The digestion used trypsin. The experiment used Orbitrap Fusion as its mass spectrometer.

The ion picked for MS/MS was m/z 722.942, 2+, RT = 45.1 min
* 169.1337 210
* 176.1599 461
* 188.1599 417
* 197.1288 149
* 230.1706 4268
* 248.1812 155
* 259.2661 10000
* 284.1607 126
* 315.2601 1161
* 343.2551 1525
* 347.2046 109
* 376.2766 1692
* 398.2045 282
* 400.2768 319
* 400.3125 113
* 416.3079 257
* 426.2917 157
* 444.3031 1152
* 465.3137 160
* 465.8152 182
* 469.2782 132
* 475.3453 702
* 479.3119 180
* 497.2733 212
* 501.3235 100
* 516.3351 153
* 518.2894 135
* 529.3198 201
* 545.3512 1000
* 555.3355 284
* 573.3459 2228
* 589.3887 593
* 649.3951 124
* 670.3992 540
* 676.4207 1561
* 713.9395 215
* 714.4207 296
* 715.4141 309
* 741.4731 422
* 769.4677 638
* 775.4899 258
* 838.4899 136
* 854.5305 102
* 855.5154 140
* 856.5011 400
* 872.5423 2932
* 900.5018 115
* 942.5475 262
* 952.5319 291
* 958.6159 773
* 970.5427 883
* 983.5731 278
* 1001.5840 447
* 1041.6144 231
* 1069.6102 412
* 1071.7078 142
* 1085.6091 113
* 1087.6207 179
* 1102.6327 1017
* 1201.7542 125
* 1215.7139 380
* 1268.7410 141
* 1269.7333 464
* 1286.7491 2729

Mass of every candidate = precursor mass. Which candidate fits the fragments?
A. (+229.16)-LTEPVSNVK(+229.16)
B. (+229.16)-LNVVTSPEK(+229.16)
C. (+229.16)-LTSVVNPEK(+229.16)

Candidate A. Per candidate, the matched b and y ions number 16 for A, 4 for B and 6 for C.

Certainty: secure
Interpreted peaks: 376.2766 y1, 475.3453 y2, 589.3887 y3, 676.4207 y4, 775.4899 y5, 872.5423 y6, 1001.5840 y7, 1102.6327 y8, 343.2551 b1, 444.3031 b2, 573.3459 b3, 670.3992 b4, 769.4677 b5, 856.5011 b6, 970.5427 b7, 1069.6102 b8, 854.5305 y6-H2O, 855.5154 y6-NH3, 983.5731 y7-H2O, 1085.6091 y8-NH3, 426.2917 b2-H2O, 555.3355 b3-H2O, 838.4899 b6-H2O, 952.5319 b7-H2O, 315.2601 a1, 416.3079 a2, 545.3512 a3, 741.4731 a5, 942.5475 a7, 1041.6144 a8, 713.9395 precursor-H2O++, 169.1337 int. PV-CO, 197.1288 int. PV, 284.1607 int. PVS, 398.2045 int. PVSN, 497.2733 int. PVSNV, 230.1706 whole tag